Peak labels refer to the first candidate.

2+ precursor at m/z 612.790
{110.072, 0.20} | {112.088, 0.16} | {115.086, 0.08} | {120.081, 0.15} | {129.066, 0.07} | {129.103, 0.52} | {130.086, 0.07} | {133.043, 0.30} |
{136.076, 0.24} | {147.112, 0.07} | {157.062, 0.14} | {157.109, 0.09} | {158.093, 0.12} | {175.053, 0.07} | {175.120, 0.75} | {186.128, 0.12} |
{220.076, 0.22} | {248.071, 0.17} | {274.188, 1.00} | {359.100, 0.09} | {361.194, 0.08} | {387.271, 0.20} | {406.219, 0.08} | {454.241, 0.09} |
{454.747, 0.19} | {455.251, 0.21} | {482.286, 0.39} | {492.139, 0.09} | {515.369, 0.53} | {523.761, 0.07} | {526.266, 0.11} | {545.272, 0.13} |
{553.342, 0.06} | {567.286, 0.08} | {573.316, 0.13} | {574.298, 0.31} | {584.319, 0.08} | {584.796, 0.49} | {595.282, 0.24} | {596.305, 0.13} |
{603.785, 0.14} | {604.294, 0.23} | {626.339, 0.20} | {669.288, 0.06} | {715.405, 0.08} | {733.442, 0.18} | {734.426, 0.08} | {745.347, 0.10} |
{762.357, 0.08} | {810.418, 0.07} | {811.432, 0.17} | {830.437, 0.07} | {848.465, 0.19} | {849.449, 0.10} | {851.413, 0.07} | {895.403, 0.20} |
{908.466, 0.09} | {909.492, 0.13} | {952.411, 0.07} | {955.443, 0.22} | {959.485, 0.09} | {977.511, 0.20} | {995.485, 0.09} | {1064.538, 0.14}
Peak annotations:
- y1 +R, 175.120
- y2 +V, 274.188
- y3 +L, 387.271
- y4 +K, 515.369
- y5 +W(+31.99), 733.442
- y6 +D, 848.465
- y7 +E, 977.511
- y8 +S, 1064.538
- b2 +C(+57.02)S, 248.071
- b4 +ED, 492.139
- y1-H2O, 157.109
- y1-NH3, 158.093
- y7-H2O, 959.485
- b3-H2O, 359.100
- a1, 133.043
- a2, 220.076
- precursor-H2O 2+, 603.785
- imm. R-NH3, 112.088
Proposed peptide: C(+57.02)SEDW(+31.99)KLVR
P(correct): 90%
Runners-up: nothing close
Monoisotopic mass: 1223.5605 Da | Explained intensity: 41% | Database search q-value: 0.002 | Protein: Laminin subunit alpha-3 (LAMA3, Q16787) | Organism: Homo sapiens | Neutral mass: 1223.565 Da

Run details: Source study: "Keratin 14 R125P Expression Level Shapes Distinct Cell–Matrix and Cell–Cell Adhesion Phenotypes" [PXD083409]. The sample is from Homo sapiens. The sample: material: integrin adhesion complexes from keratinocytes; time: 72 h culture; extract: DTBP-crosslinked integrin adhesion complex isolation, in-gel trypsin digestion. Cleavage enzyme: trypsin. Data acquired on Q Exactive HF.